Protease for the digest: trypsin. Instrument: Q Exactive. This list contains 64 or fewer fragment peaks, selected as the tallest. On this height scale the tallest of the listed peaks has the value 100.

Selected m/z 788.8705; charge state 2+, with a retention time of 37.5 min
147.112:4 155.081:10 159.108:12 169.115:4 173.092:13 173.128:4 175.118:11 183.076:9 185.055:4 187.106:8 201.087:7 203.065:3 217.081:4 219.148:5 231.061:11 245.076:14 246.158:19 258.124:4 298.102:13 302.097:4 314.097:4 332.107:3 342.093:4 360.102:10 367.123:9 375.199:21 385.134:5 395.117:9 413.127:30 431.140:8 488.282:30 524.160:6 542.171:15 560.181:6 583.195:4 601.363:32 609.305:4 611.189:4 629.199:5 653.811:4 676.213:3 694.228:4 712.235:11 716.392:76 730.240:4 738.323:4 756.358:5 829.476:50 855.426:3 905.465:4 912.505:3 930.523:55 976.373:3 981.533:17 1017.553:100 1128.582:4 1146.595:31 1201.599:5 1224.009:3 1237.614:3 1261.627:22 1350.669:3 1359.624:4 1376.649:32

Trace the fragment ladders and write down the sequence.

The precursor m/z of 788.8705 at charge 2+ translates to a neutral mass of 1575.726 Da.

y series from the C-terminal end, starting value H2O + H+ (19.018):
y1 175.118: +156.100 = R
y2 246.158: +71.040 = A
y3 375.199: +129.041 = E
y4 488.282: +113.083 = L/I
y5 601.363: +113.081 = L/I
y6 716.392: +115.029 = D
y7 829.476: +113.084 = L/I
y8 930.523: +101.047 = T
y9 1017.553: +87.030 = S
y10 1146.595: +129.042 = E
y11 1261.627: +115.032 = D
y12 1376.649: +115.022 = D
Delta (MH+ - last y): 200.08 = a gap that could be A + E

From the N-terminus, the b series, with one proton (1.007) as its origin:
b2 201.087: +200.080 = a gap that could be A + E, or C + P
b4 431.140: +230.053 = a mass that would fit D + D
b5 560.181: +129.041 = E
b? 976.373: +416.192 = a gap that this step does not resolve

These steps get as far as [200.080 Da]DDESTLDLLEAR, leaving the gaps open. Read L as L or I.

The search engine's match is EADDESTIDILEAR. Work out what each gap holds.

- EA: calculated 200.080, observed 200.080
Calculated mass 1575.726 Da; observed 1575.726 Da.

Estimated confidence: 0.99
Annotated peaks: y9 1017.553, y6 716.392, y8 930.523, y7 829.476, y5 601.363, y12 1376.649, y10 1146.595, b4-H2O 413.127, y4 488.282, y11 1261.627, y3 375.199, y2 246.158, b5-H2O 542.171, internal DE 245.076, b3-H2O 298.102, a2 173.092, internal DD 231.061, y1 175.118, internal DDE 360.102, b2-H2O 183.076, b4 431.140, b2 201.087, b5 560.181, b6-H2O 629.199, y10-H2O 1128.582, internal DDE-H2O 342.093, internal DES-H2O 314.097, y12-NH3 1359.624, internal ES 217.081, internal ADD 302.097, internal DES 332.107, y8-H2O 912.505, internal DD-CO 203.065, b9 976.373